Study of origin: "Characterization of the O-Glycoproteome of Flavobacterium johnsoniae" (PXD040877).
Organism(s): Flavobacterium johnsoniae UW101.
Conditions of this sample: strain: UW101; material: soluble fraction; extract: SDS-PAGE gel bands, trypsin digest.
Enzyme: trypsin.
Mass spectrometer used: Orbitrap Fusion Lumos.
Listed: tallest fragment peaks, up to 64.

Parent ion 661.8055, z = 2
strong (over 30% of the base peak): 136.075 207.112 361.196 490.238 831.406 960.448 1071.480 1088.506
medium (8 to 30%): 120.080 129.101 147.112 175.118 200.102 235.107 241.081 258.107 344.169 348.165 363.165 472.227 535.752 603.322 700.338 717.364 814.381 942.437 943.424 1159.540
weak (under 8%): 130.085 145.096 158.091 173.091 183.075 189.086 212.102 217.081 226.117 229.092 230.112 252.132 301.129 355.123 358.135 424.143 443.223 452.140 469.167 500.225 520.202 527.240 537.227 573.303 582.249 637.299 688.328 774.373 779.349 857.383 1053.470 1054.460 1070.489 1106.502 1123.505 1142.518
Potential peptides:
1. YAQENNIEWR 0.99
Elemental formula: C58H83N17O19 | Calculated mass: 1321.6051 Da | Precursor error: -6.5 ppm | Backbone bonds with an ion: 9 of 9 | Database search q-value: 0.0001 | From protein: tRNA(Ile)-lysidine synthase (tilS, A5FHZ6) | Neutral mass: 1321.596 Da
Assignments:
y1 175.118
y2 361.196
y3 490.238
y4 603.322
y5 717.364
y6 831.406
y7 960.448
y8 1088.506
y9 1159.540
b2 235.107
b3 363.165
y1-NH3 158.091
y2-NH3 344.169
y3-H2O 472.227
y5-NH3 700.338
y6-NH3 814.381
y7-H2O 942.437
y7-NH3 943.424
y8-H2O 1070.489
y8-NH3 1071.480
y8-H2O++ 535.752
y9-NH3 1142.518
a2 207.112
AQ internal 200.102
NN internal 229.092
QE-CO internal 230.112
QE internal 258.107
ENN internal 358.135
immonium Y 136.075